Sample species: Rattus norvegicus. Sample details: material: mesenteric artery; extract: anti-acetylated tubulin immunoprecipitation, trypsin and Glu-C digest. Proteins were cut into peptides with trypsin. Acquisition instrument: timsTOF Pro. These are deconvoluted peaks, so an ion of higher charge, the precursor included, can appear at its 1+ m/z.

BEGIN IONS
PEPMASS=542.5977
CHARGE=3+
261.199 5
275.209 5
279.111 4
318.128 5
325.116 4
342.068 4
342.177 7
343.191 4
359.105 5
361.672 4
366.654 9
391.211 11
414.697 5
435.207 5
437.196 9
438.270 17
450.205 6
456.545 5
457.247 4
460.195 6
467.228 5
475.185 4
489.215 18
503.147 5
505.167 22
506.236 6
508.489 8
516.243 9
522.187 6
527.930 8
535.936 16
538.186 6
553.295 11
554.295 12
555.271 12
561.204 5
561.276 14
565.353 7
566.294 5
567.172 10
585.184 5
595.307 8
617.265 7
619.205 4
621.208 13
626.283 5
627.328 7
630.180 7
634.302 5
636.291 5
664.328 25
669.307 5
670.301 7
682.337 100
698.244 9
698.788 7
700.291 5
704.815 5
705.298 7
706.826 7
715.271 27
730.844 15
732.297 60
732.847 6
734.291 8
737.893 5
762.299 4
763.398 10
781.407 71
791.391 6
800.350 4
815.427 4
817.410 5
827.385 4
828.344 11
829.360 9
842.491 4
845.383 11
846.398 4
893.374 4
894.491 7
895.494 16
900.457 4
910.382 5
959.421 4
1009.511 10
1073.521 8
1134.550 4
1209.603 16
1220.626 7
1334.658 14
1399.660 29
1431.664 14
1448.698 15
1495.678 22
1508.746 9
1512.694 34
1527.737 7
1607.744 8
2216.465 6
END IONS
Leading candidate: LNNM[+15.9949]QDLVEDYKK
Assignment confidence: 99%
Not ruled out: none in contention
Formula: C69H112N18O25S
Matched intensity: 49%
Cleavages seen: 10 of 12
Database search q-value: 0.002
Source protein: Keratin, type II cytoskeletal 2 epidermal (KRT2, P35908)
Position in protein: 254-266
Taxon: Homo sapiens
What each peak is: 275.209 -> y2; 342.177 -> b3; 391.211 -> y6^2; 438.270 -> y3; 489.215 -> b4; 505.167 -> internal NM[+15.9949]QD; 553.295 -> y4; 617.265 -> b5; 634.302 -> y10-NH3^2; 664.328 -> y5-H2O; 682.337 -> y5; 715.271 -> b6-NH3; 732.297 -> b6; 763.398 -> y6-H2O; 781.407 -> y6; 827.385 -> b7-H2O; 828.344 -> b7-NH3; 845.383 -> b7; 894.491 -> y7; 1009.511 -> y8; 1334.658 -> y11-CH4SO; 1448.698 -> y12-CH4SO; 1495.678 -> y12-NH3; 1512.694 -> y12